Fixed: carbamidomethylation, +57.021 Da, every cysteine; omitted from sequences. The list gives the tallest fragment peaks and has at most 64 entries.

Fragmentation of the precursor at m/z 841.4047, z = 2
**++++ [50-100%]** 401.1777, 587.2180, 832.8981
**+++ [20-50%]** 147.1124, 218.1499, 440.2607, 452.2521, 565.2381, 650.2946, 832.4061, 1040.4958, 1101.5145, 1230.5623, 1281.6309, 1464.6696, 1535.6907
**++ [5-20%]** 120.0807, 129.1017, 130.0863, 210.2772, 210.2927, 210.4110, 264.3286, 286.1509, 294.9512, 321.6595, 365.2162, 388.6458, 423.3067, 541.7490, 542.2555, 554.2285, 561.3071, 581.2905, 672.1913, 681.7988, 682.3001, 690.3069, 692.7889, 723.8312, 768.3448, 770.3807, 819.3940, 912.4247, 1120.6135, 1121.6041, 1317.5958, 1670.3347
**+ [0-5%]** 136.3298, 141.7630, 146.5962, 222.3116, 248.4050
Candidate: REDQLQTTEESFAK
Reliability: 99%
Modifications: none
Elemental formula: C70H112N20O28
Theoretical neutral mass: 1680.7955 Da
Precursor error: -0.4 ppm
Explained intensity: 66%
Bond coverage: 9 of 13
Protein match: Protocadherin alpha-4 (PCDHA4, Q9UN74)
Protein's organism: Homo sapiens
Order not fixed by the main ion series: R1-E2, Q4-L5, T7-E9
Ion assignments:
120.0807  immonium F
129.1017  y1-18
130.0863  y1-17
147.1124  y1
218.1499  y2
286.1509  b2
365.2162  y3
401.1777  b3
452.2521  y4
542.2555  b9-18^2+
581.2905  y5
650.2946  b11-18^2+
690.3069  y12-17^2+
723.8312  b12-18^2+
768.3448  b13^2+
770.3807  b6
832.4061  parent-18^2+
832.8981  parent-17^2+
912.4247  y8
1040.4958  y9
1101.5145  b9
1230.5623  b10
1281.6309  y11
1317.5958  b11
1464.6696  b12
1535.6907  b13

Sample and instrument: Sample origin: Homo sapiens. The spectra were recorded with HCD fragmentation.